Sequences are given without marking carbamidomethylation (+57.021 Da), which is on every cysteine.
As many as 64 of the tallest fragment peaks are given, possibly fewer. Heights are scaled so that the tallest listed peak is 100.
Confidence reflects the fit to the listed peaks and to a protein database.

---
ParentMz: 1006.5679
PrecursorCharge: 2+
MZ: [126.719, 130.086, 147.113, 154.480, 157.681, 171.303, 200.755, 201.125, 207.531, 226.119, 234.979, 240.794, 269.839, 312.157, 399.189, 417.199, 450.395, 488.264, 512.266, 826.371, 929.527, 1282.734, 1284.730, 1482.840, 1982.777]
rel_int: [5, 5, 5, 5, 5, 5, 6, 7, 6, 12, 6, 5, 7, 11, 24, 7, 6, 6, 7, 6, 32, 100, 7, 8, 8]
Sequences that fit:
1. DTISLSLPQKPEITQTIK | 90%
Elemental formula: C89H154N22O30; Calculated monoisotopic mass: 2011.1201 Da; Precursor error: +0.6 ppm; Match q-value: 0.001; Source protein: Nesprin-1-like isoform X1 (LOC113497210, A0A7E5VVT2); Taxon: Trichoplusia ni; Measured neutral mass: 2011.121 Da; Stretches of unproven order: D1-S4, S6-L7, P8-K10, P11-I17
Assigned peaks: y1-NH3 at 130.086; y1 at 147.113; int(IS) at 201.125; int(PQ) at 226.119; b3-H2O at 312.157; b4-H2O at 399.189; b4 at 417.199; b5-H2O at 512.266; y8 at 929.527; y11 at 1282.734; y13 at 1482.840

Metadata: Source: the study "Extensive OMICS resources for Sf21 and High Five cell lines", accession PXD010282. The study covers Spodoptera frugiperda and Trichoplusia ni. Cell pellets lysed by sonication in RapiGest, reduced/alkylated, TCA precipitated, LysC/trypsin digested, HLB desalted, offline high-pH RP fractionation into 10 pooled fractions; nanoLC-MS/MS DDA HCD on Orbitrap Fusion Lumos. Recorded for this sample: strain: High Five; material: cells; extract: tryptic peptides, high pH reversed-phase prefractionated; method: MaxQuant Andromeda peak list, HCD FTMS. Cleavage enzyme: trypsin. The peak lists were processed by MaxQuant, which moves fragments of known charge to their 1+ m/z.